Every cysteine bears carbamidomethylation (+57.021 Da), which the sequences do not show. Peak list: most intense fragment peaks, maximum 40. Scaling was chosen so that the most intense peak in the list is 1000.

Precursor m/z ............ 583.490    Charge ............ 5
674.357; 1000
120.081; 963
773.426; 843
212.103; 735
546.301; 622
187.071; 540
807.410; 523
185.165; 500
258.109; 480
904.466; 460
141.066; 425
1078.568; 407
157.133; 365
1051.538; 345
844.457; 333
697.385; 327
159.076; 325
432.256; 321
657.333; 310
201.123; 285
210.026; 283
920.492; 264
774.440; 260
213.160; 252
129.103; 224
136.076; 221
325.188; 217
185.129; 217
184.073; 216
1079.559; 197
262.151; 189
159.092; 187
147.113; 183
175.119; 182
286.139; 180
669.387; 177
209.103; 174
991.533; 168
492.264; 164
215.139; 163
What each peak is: y1+ +K 147.113; y4+ +HAH 492.264; y7+ +SDL 807.410; y8+ +L 920.492; y9+ +A 991.533; y10+ +S 1078.568; b2+ +AD 187.071; b3+ +A 258.109; y1-H2O+ 129.103; a2+ 159.076
Leading candidate: ADALTNAVAHVDDM[+15.9949]PNALSALSDLHAHK - low; alternatively ADALTNAVAH[+15.9949]VDDMPNALSALSDLHAHK - very low; alternatively ADALTNAVAHVDDMP[+15.9949]NALSALSDLHAHK - very low
The doubt is over which residue is modified.
Source protein: Hemoglobin subunit alpha (HBA1, P69905) | Neutral mass: 2912.414 Da

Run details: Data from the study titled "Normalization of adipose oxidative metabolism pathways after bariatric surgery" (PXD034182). The specimen is from Homo sapiens. The sample: material: subcutaneous abdominal adipose tissue; clinical group: morbid obesity; time: baseline (at surgery). The proteins had been digested by trypsin. Acquired on Q Exactive HF with HCD.